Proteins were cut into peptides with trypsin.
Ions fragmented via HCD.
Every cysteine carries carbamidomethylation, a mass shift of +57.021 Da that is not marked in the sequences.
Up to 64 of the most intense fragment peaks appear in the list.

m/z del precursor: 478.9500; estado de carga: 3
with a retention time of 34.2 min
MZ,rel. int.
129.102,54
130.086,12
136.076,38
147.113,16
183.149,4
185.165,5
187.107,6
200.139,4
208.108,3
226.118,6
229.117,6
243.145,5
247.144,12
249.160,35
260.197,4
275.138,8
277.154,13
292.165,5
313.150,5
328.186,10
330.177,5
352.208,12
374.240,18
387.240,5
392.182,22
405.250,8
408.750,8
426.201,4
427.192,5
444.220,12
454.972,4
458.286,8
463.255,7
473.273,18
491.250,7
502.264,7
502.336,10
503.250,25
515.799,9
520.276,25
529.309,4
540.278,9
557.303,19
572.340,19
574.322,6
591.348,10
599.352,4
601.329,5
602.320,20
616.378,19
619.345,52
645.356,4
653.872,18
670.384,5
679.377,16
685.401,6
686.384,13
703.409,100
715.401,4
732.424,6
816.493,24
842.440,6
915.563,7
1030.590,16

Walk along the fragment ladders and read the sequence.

The neutral mass is 1433.828 Da for the 3+ precursor at m/z 478.9500.

Start at 19.018 (water plus a proton) and follow the y series from the C-terminus:
y1 147.113: +128.095 = K
y2 260.197: +113.084 = L/I
y3 374.240: +114.043 = N
y4 502.336: +128.096 = K
y5 616.378: +114.042 = N
y6 703.409: +87.031 = S
y7 816.493: +113.084 = L/I
y8 915.563: +99.070 = V
y9 1030.590: +115.027 = D
Difference between MH+ and the last y ion: 404.25 = residues left unassigned

In the b series, reading runs from the N-terminus and begins at a proton (1.007):
b2 292.165: +291.158 = a gap that fits K + Y (order open)
b3 405.250: +113.085 = L/I
b4 520.276: +115.026 = D
b5 619.345: +99.069 = V
b6 732.424: +113.079 = L/I

Result: <291.158>LDVLSNKNLK, incomplete where a mass is shown. Read L as L or I.

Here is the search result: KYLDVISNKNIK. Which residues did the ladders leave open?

291.158 Da is KY, whose residues add up to 291.158.
Total: 1433.824 Da calculated, 1433.828 Da from the precursor.

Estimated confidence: near certain
Peak annotations: {"y1-H2O": 129.102, "y1-NH3": 130.086, "Y immonium": 136.076, "y1": 147.113, "int LD": 229.117, "int NK": 243.145, "int YL-CO": 249.160, "y2": 260.197, "b2-NH3": 275.138, "int YL": 277.154, "b2": 292.165, "int LDV": 328.186, "int SNK": 330.177, "y6++": 352.208, "y3": 374.240, "b3-H2O": 387.240, "int YLD": 392.182, "b3": 405.250, "y7++": 408.750, "int SNKN": 444.220, "y8++": 458.286, "prec-NH3+++": 473.273, "int YLDV": 491.250, "b4-H2O": 502.264, "y4": 502.336, "b4-NH3": 503.250, "y9++": 515.799, "b4": 520.276, "y10++": 572.340, "a5": 591.348, "y5-NH3": 599.352, "b5-H2O": 601.329, "b5-NH3": 602.320, "y5": 616.378, "b5": 619.345, "y11-NH3++": 645.356, "y11++": 653.872, "y6-H2O": 685.401, "y6-NH3": 686.384, "y6": 703.409, "b6-NH3": 715.401, "b6": 732.424, "y7": 816.493, "y8": 915.563, "y9": 1030.590}